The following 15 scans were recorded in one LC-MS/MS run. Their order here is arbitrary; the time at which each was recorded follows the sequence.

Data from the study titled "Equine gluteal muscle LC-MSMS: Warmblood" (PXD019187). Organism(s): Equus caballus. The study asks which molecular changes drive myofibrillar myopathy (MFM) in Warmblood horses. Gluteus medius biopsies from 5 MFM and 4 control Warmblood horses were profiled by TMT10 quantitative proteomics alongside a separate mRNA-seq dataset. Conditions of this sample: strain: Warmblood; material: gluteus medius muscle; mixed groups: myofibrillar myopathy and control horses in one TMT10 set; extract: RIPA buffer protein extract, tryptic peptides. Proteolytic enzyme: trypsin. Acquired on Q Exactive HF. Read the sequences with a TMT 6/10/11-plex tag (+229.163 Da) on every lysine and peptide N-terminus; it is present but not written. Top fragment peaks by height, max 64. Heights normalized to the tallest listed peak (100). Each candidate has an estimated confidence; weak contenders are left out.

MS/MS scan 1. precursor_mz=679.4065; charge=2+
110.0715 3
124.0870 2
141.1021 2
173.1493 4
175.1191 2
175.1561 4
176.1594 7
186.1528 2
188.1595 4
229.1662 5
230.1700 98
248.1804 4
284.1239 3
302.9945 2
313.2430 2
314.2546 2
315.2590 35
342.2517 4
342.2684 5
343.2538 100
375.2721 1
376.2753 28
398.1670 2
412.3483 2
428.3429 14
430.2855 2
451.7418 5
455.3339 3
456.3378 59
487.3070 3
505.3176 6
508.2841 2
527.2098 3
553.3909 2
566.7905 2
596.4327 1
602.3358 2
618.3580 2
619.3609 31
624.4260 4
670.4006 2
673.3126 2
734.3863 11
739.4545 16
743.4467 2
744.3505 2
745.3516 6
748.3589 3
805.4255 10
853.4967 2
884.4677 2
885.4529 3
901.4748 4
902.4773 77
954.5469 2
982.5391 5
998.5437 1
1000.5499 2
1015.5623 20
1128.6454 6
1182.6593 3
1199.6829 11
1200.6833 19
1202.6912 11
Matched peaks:
ion	m/z
y1 +K	376.28
y2 +E	505.32
y3 +N	619.36
y4 +D	734.39
y5 +A	805.43
y6 +P	902.48
y6^2	451.74
y7 +L	1015.56
y7^2	508.28
b1 +L	343.25
b2 +L	456.34
b3 +P	553.39
b4 +A	624.43
b5 +D	739.45
b6 +N	853.50
b7 +E	982.54
y2-H2O	487.31
y3-NH3	602.34
y6-H2O	884.47
y6-NH3	885.45
y7-NH3	998.54
a1	315.26
a2	428.34
a4	596.43
a7	954.55
prec-H2O^2	670.40
int PAD	284.12
int PADN	398.17
int PADNE	527.21
tag ion	230.17
Call: LLPADNEK - very strong
Eluted at 53.2 min

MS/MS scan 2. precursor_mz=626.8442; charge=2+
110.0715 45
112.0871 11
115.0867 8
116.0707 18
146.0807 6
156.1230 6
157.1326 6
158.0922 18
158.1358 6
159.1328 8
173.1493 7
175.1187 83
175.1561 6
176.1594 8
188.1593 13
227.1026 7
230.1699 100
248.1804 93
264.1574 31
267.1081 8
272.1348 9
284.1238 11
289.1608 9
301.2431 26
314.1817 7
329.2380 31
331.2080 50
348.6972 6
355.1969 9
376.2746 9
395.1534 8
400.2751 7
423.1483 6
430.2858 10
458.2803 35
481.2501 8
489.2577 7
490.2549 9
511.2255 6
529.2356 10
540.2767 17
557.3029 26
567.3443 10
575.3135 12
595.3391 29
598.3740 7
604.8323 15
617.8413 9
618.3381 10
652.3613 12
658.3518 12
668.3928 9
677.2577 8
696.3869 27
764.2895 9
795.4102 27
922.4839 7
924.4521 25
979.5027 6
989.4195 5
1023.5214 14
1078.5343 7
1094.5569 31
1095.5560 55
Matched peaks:
ion	m/z
y1 +R	175.12
y3 +GV	331.21
y5 +PE	557.30
y6 +T	658.35
y7 +H	795.41
y8 +E	924.45
b1 +V	329.24
b2 +E	458.28
b3 +H	595.34
b4 +T	696.39
b4^2	348.70
b6 +PE	922.48
b7 +G	979.50
b7^2	490.25
y1-NH3	158.09
y3-NH3	314.18
y5-NH3	540.28
b7-H2O^2	481.25
a1	301.24
a2	430.29
a3	567.34
a4	668.39
prec-H2O^2	617.84
prec-NH3^2	618.34
int PE	227.10
int EH	267.11
int PEG	284.12
imm. H	110.07
imm. R-NH3	112.09
tag ion	230.17
Call: VEHTPEGVR - very strong
Eluted at 25.4 min

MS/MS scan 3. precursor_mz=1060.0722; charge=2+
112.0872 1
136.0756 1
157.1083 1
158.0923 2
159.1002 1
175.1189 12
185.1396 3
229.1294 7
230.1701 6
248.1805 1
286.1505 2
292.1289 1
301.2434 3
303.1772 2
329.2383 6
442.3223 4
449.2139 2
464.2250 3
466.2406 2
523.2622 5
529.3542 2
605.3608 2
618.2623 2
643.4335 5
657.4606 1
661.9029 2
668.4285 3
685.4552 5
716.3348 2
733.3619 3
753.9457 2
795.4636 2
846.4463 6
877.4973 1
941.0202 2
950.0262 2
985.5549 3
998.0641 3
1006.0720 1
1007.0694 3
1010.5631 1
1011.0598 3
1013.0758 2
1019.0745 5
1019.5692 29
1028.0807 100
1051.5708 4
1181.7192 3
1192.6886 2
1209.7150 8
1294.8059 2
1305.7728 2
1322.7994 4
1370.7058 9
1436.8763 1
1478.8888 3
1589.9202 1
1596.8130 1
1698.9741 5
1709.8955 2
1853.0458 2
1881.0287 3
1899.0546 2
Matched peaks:
ion	m/z
y1 +R	175.12
y2 +Q	303.18
y3 +Y	466.24
b1 +V	329.24
b2 +L	442.32
b3 +S	529.35
b4 +R	685.46
b9	1209.72
b9^2	605.36
b10 +L	1322.80
b10^2	661.90
b12^2 +PS	753.95
y1-H2O	157.11
y1-NH3	158.09
y2-NH3	286.15
y3-NH3	449.21
y6-CH4SO	733.36
y7-CH4SO	846.45
y12-CH4SO	1370.71
b4-NH3	668.43
b9-NH3	1192.69
b10-NH3	1305.77
b13-CH4SO	1589.92
a1	301.24
a4	657.46
a9	1181.72
a10	1294.81
prec-CH4SO^2	1028.08
prec-NH3^2	1051.57
imm. R-NH3	112.09
imm. Y	136.08
tag ion	230.17
Call: VLSRPNALELPSM[Oxidation]YQR - very strong
Eluted at 59.8 min

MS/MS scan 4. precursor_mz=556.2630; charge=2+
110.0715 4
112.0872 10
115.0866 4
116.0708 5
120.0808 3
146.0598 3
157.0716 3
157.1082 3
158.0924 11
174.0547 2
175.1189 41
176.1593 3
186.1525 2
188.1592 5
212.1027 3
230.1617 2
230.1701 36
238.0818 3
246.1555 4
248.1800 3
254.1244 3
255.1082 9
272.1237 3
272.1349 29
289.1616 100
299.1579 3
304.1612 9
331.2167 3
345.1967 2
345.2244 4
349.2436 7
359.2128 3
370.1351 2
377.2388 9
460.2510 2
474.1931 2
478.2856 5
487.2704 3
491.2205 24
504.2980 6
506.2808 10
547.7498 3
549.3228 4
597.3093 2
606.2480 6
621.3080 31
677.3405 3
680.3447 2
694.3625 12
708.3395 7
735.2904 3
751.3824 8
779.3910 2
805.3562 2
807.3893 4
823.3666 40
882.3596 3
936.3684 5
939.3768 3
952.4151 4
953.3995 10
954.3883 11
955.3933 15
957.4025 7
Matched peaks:
ion	m/z
y1 +R	175.12
y2 +N	289.16
y4 +SD	491.22
y5 +D	606.25
y6 +E	735.29
b1 +F	377.24
b2 +E	506.28
b3 +D	621.31
b4 +S	708.34
b5 +D	823.37
y1-H2O	157.11
y1-NH3	158.09
y2-NH3	272.13
y4-NH3	474.19
b5-H2O	805.36
a1	349.24
a2	478.29
a4	680.34
prec-NH3^2	547.75
imm. R-NH3	112.09
imm. F	120.08
tag ion	230.17
Call: FEDSDNR - very strong
Eluted at 32.6 min

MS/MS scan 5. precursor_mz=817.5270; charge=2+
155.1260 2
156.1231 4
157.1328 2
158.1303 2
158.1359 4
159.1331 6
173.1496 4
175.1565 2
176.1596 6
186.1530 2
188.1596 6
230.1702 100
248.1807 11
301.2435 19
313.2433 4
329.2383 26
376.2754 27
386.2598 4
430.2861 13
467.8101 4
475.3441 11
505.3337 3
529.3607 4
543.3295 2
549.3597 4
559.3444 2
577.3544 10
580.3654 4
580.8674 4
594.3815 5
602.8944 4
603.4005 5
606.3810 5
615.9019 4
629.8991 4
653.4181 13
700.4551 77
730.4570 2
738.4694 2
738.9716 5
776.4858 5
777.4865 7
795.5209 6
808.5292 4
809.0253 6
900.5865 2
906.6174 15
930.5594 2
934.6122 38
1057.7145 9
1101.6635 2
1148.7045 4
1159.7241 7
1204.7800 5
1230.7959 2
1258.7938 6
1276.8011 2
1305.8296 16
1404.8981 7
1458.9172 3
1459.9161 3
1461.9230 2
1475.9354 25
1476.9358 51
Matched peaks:
ion	m/z
y1 +K	376.28
y2 +V	475.34
y3 +Q	603.40
y4 +P	700.46
y5 +K	1057.71
y5^2	529.36
y6 +F	1204.78
y6^2	602.89
y7 +T	1305.83
y7^2	653.42
b1 +V	329.24
b2 +T	430.29
b3 +F	577.35
b4 +K	934.61
b4^2	467.81
b6 +PQ	1159.72
b6^2	580.37
b7 +V	1258.79
b7^2	629.90
y6-NH3^2	594.38
b3-H2O	559.34
a1	301.24
a3	549.36
a4	906.62
a7	1230.80
prec-H2O^2	808.53
prec-NH3^2	809.03
int FK	505.33
int TFK	606.38
tag ion	230.17
b6^2 isotope	580.87
Call: VTFKPQVK - very strong
Eluted at 50.2 min

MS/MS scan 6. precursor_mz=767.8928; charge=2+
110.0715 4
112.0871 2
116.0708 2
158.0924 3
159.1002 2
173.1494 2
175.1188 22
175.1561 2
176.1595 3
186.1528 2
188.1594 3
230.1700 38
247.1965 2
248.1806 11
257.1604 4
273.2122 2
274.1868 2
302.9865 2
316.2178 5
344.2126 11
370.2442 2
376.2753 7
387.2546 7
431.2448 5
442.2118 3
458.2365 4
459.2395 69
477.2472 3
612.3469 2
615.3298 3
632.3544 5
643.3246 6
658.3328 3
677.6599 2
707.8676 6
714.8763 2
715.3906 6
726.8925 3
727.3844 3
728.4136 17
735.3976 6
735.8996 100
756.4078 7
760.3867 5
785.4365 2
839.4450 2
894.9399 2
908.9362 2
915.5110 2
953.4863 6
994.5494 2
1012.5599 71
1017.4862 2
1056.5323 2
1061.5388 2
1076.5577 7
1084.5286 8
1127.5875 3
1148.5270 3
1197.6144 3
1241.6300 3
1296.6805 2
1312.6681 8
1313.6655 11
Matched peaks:
ion	m/z
y1 +R	175.12
y2 +V	274.19
y6	632.35
y10	1076.56
b1 +N	344.21
b2 +D	459.24
b4 +PS	643.32
b5 +I	756.41
b8 +M[Oxidation]GG	1017.49
b9 +M	1148.53
y1-NH3	158.09
y2-NH3	257.16
y3-NH3	370.24
y6-NH3	615.33
y7-CH4SO	715.39
y9-CH4SO	915.51
y10-CH4SO	1012.56
y11-CH4SO	1127.59
b2-NH3	442.21
b6-CH4SO	839.45
b8-CH4SO	953.49
b9-CH4SO	1084.53
b10-CH4SO	1197.61
b11-CH4SO	1296.68
a1	316.22
a2	431.24
a5	728.41
prec-CH4SO^2	735.90
imm. R-NH3	112.09
tag ion	230.17
Call: NDPSIM[Oxidation]GGMIVR - very strong
Eluted at 52.0 min

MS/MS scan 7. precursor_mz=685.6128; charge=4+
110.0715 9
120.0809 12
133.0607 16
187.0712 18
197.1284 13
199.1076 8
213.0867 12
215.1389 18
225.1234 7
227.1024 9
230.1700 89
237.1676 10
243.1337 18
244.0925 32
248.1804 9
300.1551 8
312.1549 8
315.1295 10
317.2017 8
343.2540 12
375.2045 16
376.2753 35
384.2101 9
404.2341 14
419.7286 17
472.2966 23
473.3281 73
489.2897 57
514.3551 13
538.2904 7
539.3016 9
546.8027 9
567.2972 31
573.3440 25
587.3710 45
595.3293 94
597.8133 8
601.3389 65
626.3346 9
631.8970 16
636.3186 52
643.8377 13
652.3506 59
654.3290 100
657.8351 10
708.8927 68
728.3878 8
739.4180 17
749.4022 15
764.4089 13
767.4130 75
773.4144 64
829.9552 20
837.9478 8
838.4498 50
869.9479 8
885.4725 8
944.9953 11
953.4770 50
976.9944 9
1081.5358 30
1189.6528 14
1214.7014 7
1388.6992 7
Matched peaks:
ion	m/z
y1 +K	376.28
y3 +PN	587.37
y6^2 +FSR	489.29
y7^2 +D	546.80
y8 +P	1189.65
y8^2	595.33
y9^2 +N	652.35
y10^2 +L	708.89
y11^2 +E	773.41
y12^2 +L	829.96
b1 +S	317.20
b2 +S	404.23
b3 +Y	567.30
b4 +S	654.33
b5 +L	767.41
b6 +A	838.45
b7 +D	953.48
b8 +Q	1081.54
y7-NH3^2	538.29
y9-NH3^2	643.84
y11-H2O^2	764.41
y13-NH3^2	885.47
b4-H2O	636.32
b5-H2O	749.40
a3	539.30
a4	626.33
a5	739.42
int AD	187.07
int PD	213.09
int LE-CO	215.14
int LE-H2O	225.12
int LE	243.13
int DQ	244.09
int LAD	300.16
int ADQ	315.13
imm. F	120.08
tag ion	230.17
Call: SSYSLADQLELNPDFSRPNK - very strong
Eluted at 71.8 min

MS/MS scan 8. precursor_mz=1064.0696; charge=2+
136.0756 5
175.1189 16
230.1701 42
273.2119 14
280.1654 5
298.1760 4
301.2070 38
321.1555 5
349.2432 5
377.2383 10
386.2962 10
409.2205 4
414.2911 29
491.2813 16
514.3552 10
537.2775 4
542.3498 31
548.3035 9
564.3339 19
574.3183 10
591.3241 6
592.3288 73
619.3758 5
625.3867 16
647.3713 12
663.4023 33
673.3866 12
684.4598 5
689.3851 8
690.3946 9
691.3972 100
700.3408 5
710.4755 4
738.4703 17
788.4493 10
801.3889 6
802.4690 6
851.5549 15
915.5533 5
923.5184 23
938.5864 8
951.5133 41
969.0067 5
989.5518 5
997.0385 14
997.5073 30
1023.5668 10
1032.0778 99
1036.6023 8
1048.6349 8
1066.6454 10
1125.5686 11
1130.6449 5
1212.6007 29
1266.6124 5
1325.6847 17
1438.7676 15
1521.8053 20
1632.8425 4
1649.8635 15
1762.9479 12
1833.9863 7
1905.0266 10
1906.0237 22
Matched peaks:
ion	m/z
y1 +R	175.12
y3 +AY	409.22
y4 +Q	537.28
y5 +Y	700.34
y6 +T	801.39
y8 +PV	997.51
y9 +Q	1125.57
y10 +S	1212.60
y11 +L	1325.68
y12 +L	1438.77
b1 +A	301.21
b2 +L	414.29
b3 +Q	542.35
b4 +M[Oxidation]	689.39
b5 +L	802.47
b6 +L	915.55
b8 +SQ	1130.64
y2-NH3	321.16
y13-CH4SO	1521.81
y14-CH4SO	1649.86
y15-CH4SO	1762.95
b4-CH4SO	625.39
b5-CH4SO	738.47
b6-CH4SO	851.55
b7-CH4SO	938.59
b8-CH4SO	1066.65
a1	273.21
a2	386.30
a3	514.36
prec-CH4SO^2	1032.08
int PVT-H2O	280.17
int PVT	298.18
imm. Y	136.08
tag ion	230.17
Call: ALQM[Oxidation]LLSQPVTYQAYR - very strong
Eluted at 80.3 min

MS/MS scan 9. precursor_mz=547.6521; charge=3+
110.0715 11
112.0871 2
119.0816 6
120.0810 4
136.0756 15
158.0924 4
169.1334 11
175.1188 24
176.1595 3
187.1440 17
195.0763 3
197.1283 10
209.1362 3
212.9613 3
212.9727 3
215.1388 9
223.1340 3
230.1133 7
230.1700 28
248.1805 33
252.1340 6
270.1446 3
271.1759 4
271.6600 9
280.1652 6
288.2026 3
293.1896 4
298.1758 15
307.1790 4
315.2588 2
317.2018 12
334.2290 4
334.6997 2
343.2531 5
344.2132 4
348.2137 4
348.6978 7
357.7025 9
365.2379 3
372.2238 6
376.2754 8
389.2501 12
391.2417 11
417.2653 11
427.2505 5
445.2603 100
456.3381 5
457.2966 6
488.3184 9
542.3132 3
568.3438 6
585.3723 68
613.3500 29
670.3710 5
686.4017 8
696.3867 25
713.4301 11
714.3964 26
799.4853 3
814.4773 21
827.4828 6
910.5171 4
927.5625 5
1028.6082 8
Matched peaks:
ion	m/z
y1 +R	175.12
y2 +I	288.20
y3 +T	389.25
y4 +V	488.32
y5 +P	585.37
y5^2	293.19
y6 +Q	713.43
y7 +T	814.48
y8 +L	927.56
y9 +T	1028.61
b1 +S	317.20
b2 +Q	445.26
b3 +P	542.31
b4 +A	613.35
b5 +T	714.40
b6 +L	827.48
y1-NH3	158.09
y2-NH3	271.18
y3-NH3	372.22
y5-NH3	568.34
y6-H2O^2	348.21
b2-H2O	427.25
b5-H2O	696.39
b7-H2O	910.52
a2	417.27
a5	686.40
a6	799.49
int PV-CO	169.13
int TL-CO	187.14
int PV	197.13
int TL	215.14
int TQ	230.11
int PAT-H2O	252.13
int PAT	270.14
int PVT-H2O	280.17
int PVT	298.18
imm. R-NH3	112.09
tag ion	230.17
Call: SQPATLTQPVTIR - very strong
Eluted at 50.8 min

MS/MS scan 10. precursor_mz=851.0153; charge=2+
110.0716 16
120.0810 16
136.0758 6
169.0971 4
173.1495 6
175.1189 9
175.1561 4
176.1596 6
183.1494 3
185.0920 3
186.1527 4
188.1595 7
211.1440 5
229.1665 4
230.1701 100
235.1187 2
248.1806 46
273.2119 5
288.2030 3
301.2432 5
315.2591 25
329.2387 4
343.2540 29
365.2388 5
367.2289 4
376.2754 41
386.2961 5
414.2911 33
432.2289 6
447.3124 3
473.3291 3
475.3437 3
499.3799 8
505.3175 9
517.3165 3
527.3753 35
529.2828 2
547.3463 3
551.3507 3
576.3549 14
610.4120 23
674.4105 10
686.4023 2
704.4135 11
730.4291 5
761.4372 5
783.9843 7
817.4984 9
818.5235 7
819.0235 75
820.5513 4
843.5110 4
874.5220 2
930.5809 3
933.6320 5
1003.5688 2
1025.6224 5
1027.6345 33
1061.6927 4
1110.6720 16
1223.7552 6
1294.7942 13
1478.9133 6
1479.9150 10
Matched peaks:
ion	m/z
y1 +K	376.28
y2 +E	505.32
y3 +A	576.35
y4 +Q	704.41
y5 +L	817.50
y6 +L	930.58
y7 +P	1027.63
b1 +I	343.25
b2 +A	414.29
b3 +L	527.38
b4 +M[Oxidation]	674.41
y4-H2O	686.40
y8-CH4SO	1110.67
y9-CH4SO	1223.76
y10-CH4SO	1294.79
b4-CH4SO	610.41
b6-CH4SO	820.55
b7-CH4SO	933.63
b8-CH4SO	1061.69
a1	315.26
a2	386.30
a3	499.38
prec-CH4SO^2	819.02
tag ion	230.17
Call: IALM[Oxidation]PLLQAEK - very strong
Eluted at 75.9 min

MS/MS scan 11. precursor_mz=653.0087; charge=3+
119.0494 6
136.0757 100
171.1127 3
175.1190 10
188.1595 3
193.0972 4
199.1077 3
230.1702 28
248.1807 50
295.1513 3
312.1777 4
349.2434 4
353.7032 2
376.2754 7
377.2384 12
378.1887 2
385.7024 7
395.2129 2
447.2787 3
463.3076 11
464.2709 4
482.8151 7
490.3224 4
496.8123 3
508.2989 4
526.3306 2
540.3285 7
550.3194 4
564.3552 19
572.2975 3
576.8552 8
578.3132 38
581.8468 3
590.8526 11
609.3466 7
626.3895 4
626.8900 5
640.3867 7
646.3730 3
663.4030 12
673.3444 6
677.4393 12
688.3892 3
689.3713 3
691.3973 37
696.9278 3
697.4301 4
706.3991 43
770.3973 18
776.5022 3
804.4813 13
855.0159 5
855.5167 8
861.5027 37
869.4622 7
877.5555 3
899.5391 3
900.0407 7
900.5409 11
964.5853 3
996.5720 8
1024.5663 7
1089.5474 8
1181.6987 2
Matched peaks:
ion	m/z
y1 +R	175.12
y2 +H	312.18
y4 +IM[Oxidation]	572.30
y5 +T	673.34
y6 +P	770.40
y6^2	385.70
b1 +F	377.24
b2 +S	464.27
b3 +N	578.31
b4 +L	691.40
b5 +L	804.48
b6 +G	861.50
b7 +Y	1024.57
y2-NH3	295.15
y3-CH4SO	395.21
y4-CH4SO	508.30
y5-CH4SO	609.35
y6-CH4SO	706.40
y6-CH4SO^2	353.70
y7-CH4SO	869.46
y9-CH4SO	1089.55
a1	349.24
a3	550.32
a4	663.40
a7	996.57
int LG	171.11
int PT	199.11
imm. Y	136.08
tag ion	230.17
Call: FSNLLGYYPTIM[Oxidation]HR - very strong
Eluted at 74.7 min

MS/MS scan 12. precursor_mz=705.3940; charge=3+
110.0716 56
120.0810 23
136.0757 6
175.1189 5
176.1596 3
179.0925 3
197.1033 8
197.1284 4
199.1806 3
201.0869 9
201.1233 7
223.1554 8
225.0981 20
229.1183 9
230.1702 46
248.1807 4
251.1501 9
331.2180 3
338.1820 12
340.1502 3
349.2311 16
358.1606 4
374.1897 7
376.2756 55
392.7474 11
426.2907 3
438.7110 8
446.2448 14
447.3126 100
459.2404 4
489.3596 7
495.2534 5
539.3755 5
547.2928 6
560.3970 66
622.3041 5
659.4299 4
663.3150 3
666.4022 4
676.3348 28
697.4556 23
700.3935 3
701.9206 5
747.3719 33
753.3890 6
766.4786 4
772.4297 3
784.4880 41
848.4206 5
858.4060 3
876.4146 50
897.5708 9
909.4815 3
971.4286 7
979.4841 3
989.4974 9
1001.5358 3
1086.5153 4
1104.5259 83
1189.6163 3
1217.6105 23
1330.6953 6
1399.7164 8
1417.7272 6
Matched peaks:
ion	m/z
y1 +K	376.28
y2 +A	447.31
y3 +L	560.40
y4 +H	697.46
y4^2	349.23
y5 +S	784.49
y5^2	392.75
y6 +I	897.57
b1 +T	331.22
b2 +D	446.24
b3 +T	547.29
b4 +E	676.33
b5 +A	747.37
b6 +E	876.41
b7 +L	989.50
b8 +D	1104.53
b9 +L	1217.61
b10 +I	1330.70
b11 +S	1417.73
y5-H2O	766.48
b6-H2O	858.41
b8-H2O	1086.52
b11-H2O	1399.72
a6	848.42
a9	1189.62
int SH-CO	197.10
int EA	201.09
int IS	201.12
int HL-CO	223.16
int SH	225.10
int LD	229.12
int HL	251.15
int ISH	338.18
int ELD-H2O	340.15
int ELD	358.16
imm. H	110.07
tag ion	230.17
Call: TDTEAELDLISHLAK - very strong
Eluted at 80.8 min

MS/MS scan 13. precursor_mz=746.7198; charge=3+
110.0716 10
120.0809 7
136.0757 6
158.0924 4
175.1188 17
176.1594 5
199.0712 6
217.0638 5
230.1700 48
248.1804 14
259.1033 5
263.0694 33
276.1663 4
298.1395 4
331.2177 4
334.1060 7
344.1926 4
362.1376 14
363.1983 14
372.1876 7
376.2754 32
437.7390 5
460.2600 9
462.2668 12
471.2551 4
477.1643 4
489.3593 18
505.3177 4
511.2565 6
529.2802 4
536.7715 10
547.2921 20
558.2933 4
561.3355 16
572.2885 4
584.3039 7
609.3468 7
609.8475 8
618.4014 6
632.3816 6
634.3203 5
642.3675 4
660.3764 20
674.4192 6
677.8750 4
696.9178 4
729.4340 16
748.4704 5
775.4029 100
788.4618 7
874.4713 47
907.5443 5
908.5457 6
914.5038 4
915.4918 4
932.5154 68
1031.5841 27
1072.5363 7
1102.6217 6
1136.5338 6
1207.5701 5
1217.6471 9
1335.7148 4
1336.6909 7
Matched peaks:
ion	m/z
y1 +R	175.12
y2 +T	276.17
y3 +S	363.20
y4 +V	462.27
y5 +V	561.34
y6 +I	674.42
y7 +N	788.46
y9 +GS	932.52
y10 +V	1031.58
y11 +A	1102.62
y12 +D	1217.65
b1 +T	331.22
b2 +E	460.26
b3 +S	547.29
b4 +I	660.38
b5 +D	775.40
b6 +V	874.47
b8 +M[Oxidation]D	1136.53
b9 +A	1207.57
y1-NH3	158.09
y9-H2O	914.50
y9-NH3	915.49
b3-H2O	529.28
b4-H2O	642.37
b8-CH4SO	1072.54
a4	632.38
int GSN	259.10
int M[Oxidation]D	263.07
int M[Oxidation]DA	334.11
int DVM[Oxidation]	362.14
int GSNI	372.19
int DVM[Oxidation]D	477.16
tag ion	230.17
Call: TESIDVM[Oxidation]DAVGSNIVVSTR - very strong
Eluted at 69.5 min

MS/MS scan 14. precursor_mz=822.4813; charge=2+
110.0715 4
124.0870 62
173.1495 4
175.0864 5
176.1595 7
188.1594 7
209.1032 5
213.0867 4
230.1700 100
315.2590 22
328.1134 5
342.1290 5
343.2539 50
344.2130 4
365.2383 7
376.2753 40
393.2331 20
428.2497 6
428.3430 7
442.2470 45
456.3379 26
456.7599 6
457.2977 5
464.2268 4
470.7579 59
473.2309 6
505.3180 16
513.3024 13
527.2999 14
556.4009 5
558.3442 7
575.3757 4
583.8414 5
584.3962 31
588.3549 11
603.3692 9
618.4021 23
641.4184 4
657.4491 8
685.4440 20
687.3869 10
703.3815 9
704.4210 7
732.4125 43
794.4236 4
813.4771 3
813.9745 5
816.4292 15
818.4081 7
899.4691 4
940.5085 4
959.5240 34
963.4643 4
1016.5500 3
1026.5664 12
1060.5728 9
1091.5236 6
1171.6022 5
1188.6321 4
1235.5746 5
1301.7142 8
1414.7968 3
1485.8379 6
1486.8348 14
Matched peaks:
ion	m/z
y1 +K	376.28
y2 +E	505.32
y3 +L	618.40
y6 +PED	959.52
y7 +T	1060.57
y8 +Q	1188.63
y9 +I	1301.71
b1 +L	343.25
b2 +I	456.34
b3 +Q	584.40
b4 +T	685.44
b7 +PED	1026.57
y8-NH3	1171.60
a1	315.26
a2	428.34
a3	556.40
a4	657.45
prec-H2O^2	813.48
prec-NH3^2	813.97
int PED	342.13
tag ion	230.17
Call: LIQTPEDLEK - very strong
Eluted at 66.4 min

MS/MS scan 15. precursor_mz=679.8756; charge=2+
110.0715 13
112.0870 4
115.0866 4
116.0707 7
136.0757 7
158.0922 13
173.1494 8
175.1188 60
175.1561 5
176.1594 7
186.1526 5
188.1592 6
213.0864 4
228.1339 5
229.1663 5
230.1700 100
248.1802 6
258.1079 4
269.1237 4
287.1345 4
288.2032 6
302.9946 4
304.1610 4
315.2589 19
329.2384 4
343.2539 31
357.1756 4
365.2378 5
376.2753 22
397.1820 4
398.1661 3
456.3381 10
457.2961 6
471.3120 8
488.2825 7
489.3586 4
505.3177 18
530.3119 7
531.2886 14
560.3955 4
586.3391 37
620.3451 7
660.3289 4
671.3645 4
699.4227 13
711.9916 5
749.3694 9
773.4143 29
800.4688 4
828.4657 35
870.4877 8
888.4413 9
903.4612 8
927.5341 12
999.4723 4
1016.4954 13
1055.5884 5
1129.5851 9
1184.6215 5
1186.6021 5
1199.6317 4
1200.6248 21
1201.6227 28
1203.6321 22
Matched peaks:
ion	m/z
y1 +R	175.12
y2 +E	304.16
y4 +VQ	531.29
y5 +E	660.33
y6 +L	773.41
y7 +D	888.44
y8 +Q	1016.50
b1 +L	343.25
b2 +Q	471.31
b3 +D	586.34
b4 +L	699.42
b5 +E	828.47
b6 +V	927.53
b7 +Q	1055.59
y1-NH3	158.09
y2-NH3	287.13
y8-NH3	999.47
a1	315.26
a5	800.47
prec-NH3^2	671.36
int VQ	228.13
int QE	258.11
int QDL	357.18
imm. R-NH3	112.09
tag ion	230.17
Call: LQDLEVQER - very strong
Eluted at 56.4 min